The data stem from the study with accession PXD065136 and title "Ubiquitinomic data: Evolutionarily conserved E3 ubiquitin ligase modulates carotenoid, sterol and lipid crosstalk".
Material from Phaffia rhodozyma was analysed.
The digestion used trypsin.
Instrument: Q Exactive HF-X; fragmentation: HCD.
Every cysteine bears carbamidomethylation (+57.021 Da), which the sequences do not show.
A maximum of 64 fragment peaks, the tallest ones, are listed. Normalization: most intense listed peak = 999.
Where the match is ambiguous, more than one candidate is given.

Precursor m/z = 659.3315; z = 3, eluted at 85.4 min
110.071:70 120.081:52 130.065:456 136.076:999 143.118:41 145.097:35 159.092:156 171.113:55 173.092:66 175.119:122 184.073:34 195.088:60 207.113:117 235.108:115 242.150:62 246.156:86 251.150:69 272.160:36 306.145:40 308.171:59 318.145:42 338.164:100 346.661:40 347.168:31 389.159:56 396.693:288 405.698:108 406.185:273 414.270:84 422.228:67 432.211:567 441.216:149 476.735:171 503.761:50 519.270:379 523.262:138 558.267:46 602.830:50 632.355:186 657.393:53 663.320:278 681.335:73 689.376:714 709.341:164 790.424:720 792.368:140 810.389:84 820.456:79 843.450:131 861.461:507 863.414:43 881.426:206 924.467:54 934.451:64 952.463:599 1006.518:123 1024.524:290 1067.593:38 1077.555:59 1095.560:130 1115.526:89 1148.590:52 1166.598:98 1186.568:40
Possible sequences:
1) HGLTNWTAAYATGLLCAR [0.99]
Mods: only the fixed ones
Monoisotopic mass: 1974.9734 Da
Precursor mass error: -0.4 ppm
Matched intensity: 84%
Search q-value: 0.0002
Measured neutral mass: 1974.973 Da
Order taken from the database: H1-G2, T4-N5
Peak annotations:
  110.071 imm H
  136.076 imm Y
  143.118 internal GL-CO
  145.097 internal TA-CO
  159.092 imm W
  171.113 internal GL
  173.092 internal TA
  175.119 y1
  195.088 b2
  207.113 internal AY-CO
  235.108 internal AY
  246.156 y2
  272.160 internal GLT
  306.145 internal AAY
  308.171 b3
  346.661 b6-NH3(2+)
  389.159 y3-NH3
  396.693 b7-H2O(2+)
  405.698 b7(2+)
  406.185 y3
  422.228 y8-H2O(2+)
  432.211 b8-H2O(2+)
  441.216 b8(2+)
  476.735 b9(2+)
  503.761 y9-H2O(2+)
  519.270 y4
  523.262 b5
  558.267 b10(2+)
  632.355 y5
  689.376 y6
  709.341 b6
  790.424 y7
  810.389 b7
  843.450 y8-H2O
  861.461 y8
  863.414 b8-H2O
  881.426 b8
  924.467 a9
  934.451 b9-H2O
  952.463 b9
  1006.518 y9-H2O
  1024.524 y9
  1077.555 y10-H2O
  1095.560 y10
  1115.526 b10
  1148.590 y11-H2O
  1166.598 y11
  1186.568 b11